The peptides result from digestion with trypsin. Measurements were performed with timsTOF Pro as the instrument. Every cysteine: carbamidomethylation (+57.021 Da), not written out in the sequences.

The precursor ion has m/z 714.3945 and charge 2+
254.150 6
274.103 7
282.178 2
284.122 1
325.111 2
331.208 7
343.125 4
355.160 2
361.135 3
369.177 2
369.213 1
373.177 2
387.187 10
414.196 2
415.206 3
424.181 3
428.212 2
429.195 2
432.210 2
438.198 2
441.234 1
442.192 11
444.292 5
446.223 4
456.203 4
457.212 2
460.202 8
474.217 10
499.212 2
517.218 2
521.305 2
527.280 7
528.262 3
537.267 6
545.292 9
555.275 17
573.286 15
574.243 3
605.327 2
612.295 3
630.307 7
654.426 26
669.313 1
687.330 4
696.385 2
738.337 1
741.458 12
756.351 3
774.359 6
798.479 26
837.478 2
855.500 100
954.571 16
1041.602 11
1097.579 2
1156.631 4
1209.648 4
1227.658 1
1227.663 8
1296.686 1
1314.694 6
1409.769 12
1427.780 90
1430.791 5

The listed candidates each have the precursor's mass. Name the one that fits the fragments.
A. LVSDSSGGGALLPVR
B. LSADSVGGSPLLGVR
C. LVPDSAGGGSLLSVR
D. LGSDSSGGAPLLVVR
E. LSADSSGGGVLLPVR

Choose B, LSADSVGGSPLLGVR.

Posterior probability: 0.99
Annotated peaks: b3-18 = 254.150 | int. SAD = 274.103 | y3 = 331.208 | int. SADS = 361.135 | b4-18 = 369.177 | b4 = 387.187 | y4 = 444.292 | a5 = 446.223 | b5-18 = 456.203 | b5 = 474.217 | y11(2+) = 521.305 | a6 = 545.292 | b6-18 = 555.275 | b6 = 573.286 | y13-18(2+) = 605.327 | b7-18 = 612.295 | b7 = 630.307 | y6 = 654.426 | b8-18 = 669.313 | b8 = 687.330 | y7 = 741.458 | b9-18 = 756.351 | b9 = 774.359 | y8 = 798.479 | y9 = 855.500 | y10 = 954.571 | y11 = 1041.602 | b12 = 1097.579 | y12 = 1156.631 | y13-18 = 1209.648 | y13 = 1227.663 | y14-18 = 1296.686 | y14 = 1314.694 | parent = 1427.780